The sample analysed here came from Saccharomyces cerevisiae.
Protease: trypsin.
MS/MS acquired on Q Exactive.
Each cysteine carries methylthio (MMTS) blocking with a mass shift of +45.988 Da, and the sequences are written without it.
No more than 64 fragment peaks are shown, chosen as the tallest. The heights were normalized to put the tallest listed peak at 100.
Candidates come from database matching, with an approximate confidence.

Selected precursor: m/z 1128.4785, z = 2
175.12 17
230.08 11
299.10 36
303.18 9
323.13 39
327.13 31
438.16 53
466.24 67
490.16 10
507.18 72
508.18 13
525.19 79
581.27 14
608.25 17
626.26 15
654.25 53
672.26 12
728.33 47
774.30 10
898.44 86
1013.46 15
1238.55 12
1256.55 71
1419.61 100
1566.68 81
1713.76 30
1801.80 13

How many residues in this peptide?
Length: 18 residues.

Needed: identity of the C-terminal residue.
Arginine, written R.

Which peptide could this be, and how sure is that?
EPNDSFFYENDGIFDYQR
Match confidence: firm

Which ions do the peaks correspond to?
175.12: y(1), 230.08: internal ND, 303.18: y(2), 323.13: b(3)-18, 327.13: internal PND, 438.16: b(4)-18, 466.24: y(3), 525.19: b(5)-18, 581.27: y(4), 672.26: b(6)-18, 728.33: y(5), 898.44: y(7), 1013.46: y(8), 1238.55: y(10)-18, 1256.55: y(10), 1419.61: y(11), 1566.68: y(12), 1713.76: y(13)

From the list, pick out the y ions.
y1, y2, y3, y4, y5, y7, y8, y10, y11, y12 and y13.